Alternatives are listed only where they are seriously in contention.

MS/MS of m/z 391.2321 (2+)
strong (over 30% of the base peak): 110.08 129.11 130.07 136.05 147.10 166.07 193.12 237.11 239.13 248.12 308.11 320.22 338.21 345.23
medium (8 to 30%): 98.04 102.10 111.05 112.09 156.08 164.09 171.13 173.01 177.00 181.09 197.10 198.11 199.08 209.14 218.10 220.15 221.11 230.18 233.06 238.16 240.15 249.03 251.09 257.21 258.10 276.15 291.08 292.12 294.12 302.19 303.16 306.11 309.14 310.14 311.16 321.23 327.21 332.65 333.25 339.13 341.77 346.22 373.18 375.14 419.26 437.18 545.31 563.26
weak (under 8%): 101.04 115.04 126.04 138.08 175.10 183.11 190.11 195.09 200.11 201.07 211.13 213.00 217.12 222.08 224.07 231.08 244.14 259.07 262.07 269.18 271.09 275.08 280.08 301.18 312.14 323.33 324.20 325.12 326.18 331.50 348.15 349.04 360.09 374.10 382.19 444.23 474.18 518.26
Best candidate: VHTVPTK
Certainty: near certain
Other contenders: none
Modified residues: none; Monoisotopic mass: 780.4494 Da; Precursor mass error: +0.3 ppm; Share of listed intensity explained: 33%
Peaks accounted for:
* 147.10 = y1
* 248.12 = y2
* 345.23 = y3
* 444.23 = y4
* 545.31 = y5
* 237.11 = b2
* 338.21 = b3
* 437.18 = b4
* 129.11 = y1-H2O
* 230.18 = y2-H2O
* 327.21 = y3-H2O
* 320.22 = b3-H2O
* 419.26 = b4-H2O
* 209.14 = a2
* 310.14 = a3
* 110.08 = immonium H

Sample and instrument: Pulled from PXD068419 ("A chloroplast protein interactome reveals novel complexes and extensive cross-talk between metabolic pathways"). The sample analysed here came from Chlamydomonas reinhardtii. Experimental condition: material: cells; genotype: expressing Venus-3xFLAG-tagged chloroplast protein; treatment: anti-FLAG affinity purification; medium: TP medium, air bubbling, 150 umol photons m-2 s-1 light; extract: FLAG pull-down eluate, in-gel tryptic digest. Proteins were cut into peptides with trypsin. Data were collected on Orbitrap Fusion Lumos. Fragment m/z values are accurate only to about 0.5.